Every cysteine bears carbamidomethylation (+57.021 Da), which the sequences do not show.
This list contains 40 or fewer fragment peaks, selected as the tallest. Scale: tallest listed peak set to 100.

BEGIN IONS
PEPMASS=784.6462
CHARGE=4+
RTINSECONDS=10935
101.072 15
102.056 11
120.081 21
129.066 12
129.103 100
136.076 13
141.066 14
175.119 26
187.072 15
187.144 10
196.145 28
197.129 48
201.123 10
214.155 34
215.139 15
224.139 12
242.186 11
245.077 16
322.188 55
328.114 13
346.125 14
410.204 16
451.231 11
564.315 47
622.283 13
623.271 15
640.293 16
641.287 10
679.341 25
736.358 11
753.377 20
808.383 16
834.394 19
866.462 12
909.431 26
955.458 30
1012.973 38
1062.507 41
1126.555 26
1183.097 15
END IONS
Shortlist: {"QLADETLLKVDLENRCQSLTEDLEFR": "high"}
Modified residues: only the fixed ones
Formula: C133H219N37O48S
Monoisotopic mass: 3134.5554 Da
Precursor mass error: +0.1 ppm
Share of listed intensity explained: 76%
From protein: Lamin-B1 (LMNB1, P20700)
Position in protein: 183-208
Measured neutral mass: 3134.556 Da
Peak annotations:
  101.072 a1
  102.056 immonium E
  120.081 immonium F
  175.119 y1
  187.072 int. AD
  187.144 int. TL-CO
  197.129 int. TL-H2O
  201.123 int. SL
  214.155 a2
  215.139 int. TL
  224.139 b2-H2O
  242.186 int. LK
  245.077 int. DE
  322.188 y2
  328.114 int. DET-H2O
  346.125 int. DET
  410.204 b4-H2O
  451.231 y3
  564.315 y4
  640.293 b6-H2O
  679.341 y5
  753.377 b7-H2O
  808.383 y6
  834.394 y13++
  866.462 b8-H2O
  909.431 y7
  955.458 y15++
  1012.973 y16++
  1062.507 y17++
  1126.555 y18++
  1183.097 y19++

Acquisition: Taxonomy: Homo sapiens. The sample: material: peripheral blood mononuclear cells; treatment: inflammatory stimulation; extract: nuclear proteins; method: Q Exactive LC-MS/MS. Digestion was done with trypsin. MS2 fragmentation method: HCD.